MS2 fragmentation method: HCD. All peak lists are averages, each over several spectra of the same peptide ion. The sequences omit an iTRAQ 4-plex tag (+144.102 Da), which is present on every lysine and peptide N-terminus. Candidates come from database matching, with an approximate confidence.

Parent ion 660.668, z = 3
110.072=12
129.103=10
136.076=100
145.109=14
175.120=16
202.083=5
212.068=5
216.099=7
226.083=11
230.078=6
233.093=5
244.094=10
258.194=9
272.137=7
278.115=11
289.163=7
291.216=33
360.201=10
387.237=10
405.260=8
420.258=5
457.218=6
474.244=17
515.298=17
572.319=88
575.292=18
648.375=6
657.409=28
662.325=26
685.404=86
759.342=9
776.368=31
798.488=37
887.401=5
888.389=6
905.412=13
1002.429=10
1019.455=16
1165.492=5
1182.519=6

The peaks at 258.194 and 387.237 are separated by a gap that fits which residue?
Gap of 129.043 observed, consistent with residue mass 129.043 for glutamate (E).

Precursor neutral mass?
It comes to 1978.982 Da, via (m/z − 1.00728) × 3.

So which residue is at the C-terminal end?
The residue is arginine (R).

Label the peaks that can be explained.
imm(Y) (136.076), cleaved tag (145.109), y1 (175.120), internal-NS (202.083), internal-TN (216.099), internal-NE-H2O (226.083), internal-NE (244.094), b1 (258.194), y2-NH3 (272.137), internal-YN (278.115), y2 (289.163), y3 (360.201), b2 (387.237), y4-NH3 (457.218), y4 (474.244), b3 (515.298), b4 (572.319), y5 (575.292), a5 (657.409), y6 (662.325), b5 (685.404), y7-NH3 (759.342), y7 (776.368), b6 (798.488), y8-H2O (887.401), y8-NH3 (888.389), y8 (905.412), y9-NH3 (1002.429), y9 (1019.455), y10-NH3 (1165.492), y10 (1182.519)

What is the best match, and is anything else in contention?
{"LEQGLLYNENSTNANR": "firm, 99%"}

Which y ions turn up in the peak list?
y1, y2, y3, y4, y5, y6, y7, y8, y9 and y10.

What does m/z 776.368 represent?
Peak at m/z 776.368, assigned y7: the last 7 residues (NSTNANR), charge 1+.

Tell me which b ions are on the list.
b1, b2, b3, b4, b5 and b6.